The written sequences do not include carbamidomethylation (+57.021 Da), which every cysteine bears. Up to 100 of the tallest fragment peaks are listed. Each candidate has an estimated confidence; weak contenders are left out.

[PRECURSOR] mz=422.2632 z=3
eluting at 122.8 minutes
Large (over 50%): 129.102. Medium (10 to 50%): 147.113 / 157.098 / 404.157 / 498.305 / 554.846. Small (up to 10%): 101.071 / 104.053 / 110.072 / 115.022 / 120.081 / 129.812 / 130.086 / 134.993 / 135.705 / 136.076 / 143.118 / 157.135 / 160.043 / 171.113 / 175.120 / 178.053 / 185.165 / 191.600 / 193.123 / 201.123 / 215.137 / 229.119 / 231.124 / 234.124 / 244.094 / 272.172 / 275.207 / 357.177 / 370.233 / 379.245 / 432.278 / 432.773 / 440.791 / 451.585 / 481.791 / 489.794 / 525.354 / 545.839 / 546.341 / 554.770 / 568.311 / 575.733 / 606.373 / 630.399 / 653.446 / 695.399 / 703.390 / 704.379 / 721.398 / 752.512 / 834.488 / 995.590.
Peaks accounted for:
129.102 a2
554.846 y9++
498.305 y8++
147.113 y1
157.098 b2
110.072 imm. H
130.086 y1-NH3
275.207 y2
432.278 y7-NH3++
653.446 y5
357.177 internal IDQ
201.123 internal ID-CO
525.354 y4
752.512 y6
489.794 y8-NH3++
101.071 imm. Q
545.839 y9-H2O++
379.245 internal KHI
440.791 y7++
995.590 y8
229.119 internal ID
244.094 internal DQ
370.233 y9+++
Best candidate: GVIDQVKHIKK
Assignment confidence: confident, 99%
PTMs: none
Elemental formula: C57H101N17O15
Calculated mass: 1263.7663 Da
Precursor mass error: +1.2 ppm
Matched intensity: 65%
Cleavages seen: 8 of 10
Protein match: Inosine-5'-monophosphate dehydrogenase (guaB, P65169)
Neutral mass: 1263.768 Da

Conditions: Sample species: Staphylococcus aureus. Peptides were produced with trypsin as the protease.